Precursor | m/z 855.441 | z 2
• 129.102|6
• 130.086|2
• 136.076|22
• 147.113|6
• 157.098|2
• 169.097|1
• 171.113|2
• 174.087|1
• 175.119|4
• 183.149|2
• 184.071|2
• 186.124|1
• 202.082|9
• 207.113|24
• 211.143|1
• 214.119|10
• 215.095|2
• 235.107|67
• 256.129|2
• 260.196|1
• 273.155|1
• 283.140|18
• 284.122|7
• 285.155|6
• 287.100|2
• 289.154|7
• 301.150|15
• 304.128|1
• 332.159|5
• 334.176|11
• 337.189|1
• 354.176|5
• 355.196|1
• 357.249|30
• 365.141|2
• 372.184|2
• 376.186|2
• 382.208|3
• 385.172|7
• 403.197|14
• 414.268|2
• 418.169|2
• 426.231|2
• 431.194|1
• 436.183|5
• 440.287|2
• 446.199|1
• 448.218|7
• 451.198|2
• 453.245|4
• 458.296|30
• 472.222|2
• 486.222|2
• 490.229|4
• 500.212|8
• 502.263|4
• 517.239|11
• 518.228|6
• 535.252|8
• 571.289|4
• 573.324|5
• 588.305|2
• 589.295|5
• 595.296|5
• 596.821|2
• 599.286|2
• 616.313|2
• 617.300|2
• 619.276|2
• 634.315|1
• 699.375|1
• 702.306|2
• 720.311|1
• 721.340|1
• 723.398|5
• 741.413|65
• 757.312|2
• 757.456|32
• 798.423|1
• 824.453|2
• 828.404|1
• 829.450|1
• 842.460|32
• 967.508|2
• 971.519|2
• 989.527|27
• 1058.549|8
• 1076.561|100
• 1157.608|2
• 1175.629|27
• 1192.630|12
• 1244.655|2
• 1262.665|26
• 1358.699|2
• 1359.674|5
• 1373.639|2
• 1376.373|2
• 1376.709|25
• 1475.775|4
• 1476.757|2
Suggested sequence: YAVNSVSFTPADTPLK
Estimated probability: 0.99
Modified residues: none
Chemical formula: C78H120N18O25
Theoretical neutral mass: 1708.8672 Da
Matched intensity: 79%
Backbone bonds with an ion: 13 of 15
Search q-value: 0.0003
Measured neutral mass: 1708.867 Da
Explained peaks: y1-H2O (129.102), y1-NH3 (130.086), Imm-Y (136.076), y1 (147.113), internal-PA (169.097), internal-AV (171.113), internal-NS-CO (174.087), internal-PL-CO (183.149), internal-NS-H2O (184.071), internal-VN-CO (186.124), internal-NS (202.082), a2 (207.113), internal-PL (211.143), internal-VN (214.119), b2 (235.107), y2 (260.196), internal-VNS-H2O (283.140), internal-PAD (284.122), internal-AVN (285.155), internal-VNS (301.150), b3 (334.176), y3 (357.249), internal-TPAD (385.172), b4-NH3 (431.194), y4-H2O (440.287), b4 (448.218), y4 (458.296), b5-H2O (517.239), b5-NH3 (518.228), b5 (535.252), y5 (573.324), b6-H2O (616.313), b6 (634.315), y7-H2O (723.398), y7 (741.413), y8-H2O (824.453), y8 (842.460), y9-H2O (971.519), y9 (989.527), y10-H2O (1058.549), y10 (1076.561), y11-H2O (1157.608), y11 (1175.629), y12-H2O (1244.655), y12 (1262.665), y13-H2O (1358.699), y13-NH3 (1359.674), y13 (1376.709), y14 (1475.775)

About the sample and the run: The digestion used trypsin. MS/MS acquired on Q Exactive HF.